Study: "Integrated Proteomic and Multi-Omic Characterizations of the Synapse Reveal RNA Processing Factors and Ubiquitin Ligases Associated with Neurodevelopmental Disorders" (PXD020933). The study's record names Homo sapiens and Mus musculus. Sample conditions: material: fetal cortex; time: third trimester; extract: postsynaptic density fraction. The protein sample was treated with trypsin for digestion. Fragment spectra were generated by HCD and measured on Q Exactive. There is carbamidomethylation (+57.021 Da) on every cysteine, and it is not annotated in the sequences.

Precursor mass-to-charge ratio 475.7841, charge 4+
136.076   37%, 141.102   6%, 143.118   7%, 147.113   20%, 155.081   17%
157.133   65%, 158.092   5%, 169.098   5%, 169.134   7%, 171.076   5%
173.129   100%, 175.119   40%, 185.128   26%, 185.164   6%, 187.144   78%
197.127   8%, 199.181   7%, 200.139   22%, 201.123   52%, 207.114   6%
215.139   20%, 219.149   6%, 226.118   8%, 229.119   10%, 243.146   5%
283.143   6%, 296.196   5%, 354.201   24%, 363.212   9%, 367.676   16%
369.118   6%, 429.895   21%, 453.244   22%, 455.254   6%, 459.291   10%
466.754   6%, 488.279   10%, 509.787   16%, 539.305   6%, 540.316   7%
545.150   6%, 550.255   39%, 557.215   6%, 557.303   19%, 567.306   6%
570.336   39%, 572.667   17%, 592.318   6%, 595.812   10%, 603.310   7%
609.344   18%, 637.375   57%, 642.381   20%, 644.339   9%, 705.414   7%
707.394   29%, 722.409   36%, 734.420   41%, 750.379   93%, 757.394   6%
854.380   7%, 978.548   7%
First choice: ALVTNKPVVSALHGAVPAR
Reliability: 0.90
Modifications: none | Elemental formula: C85H146N26O23 | Monoisotopic mass: 1899.1054 Da | Error: +1.0 ppm | Explained intensity: 26% | Bond coverage: 6 of 18 | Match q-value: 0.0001 | Protein: Glutamate receptor ionotropic, NMDA 2B (GRIN2B, Q13224) | Residues: 1423-1441 | Neutral mass: 1899.107 Da
Annotation:
157.133 → a2
637.375 → y13(2+)
175.119 → y1
570.336 → y6
707.394 → y7
185.128 → b2
354.201 → y7(2+)
572.667 → y17(3+)
978.548 → y10
158.092 → y1-NH3
296.196 → int(PVV)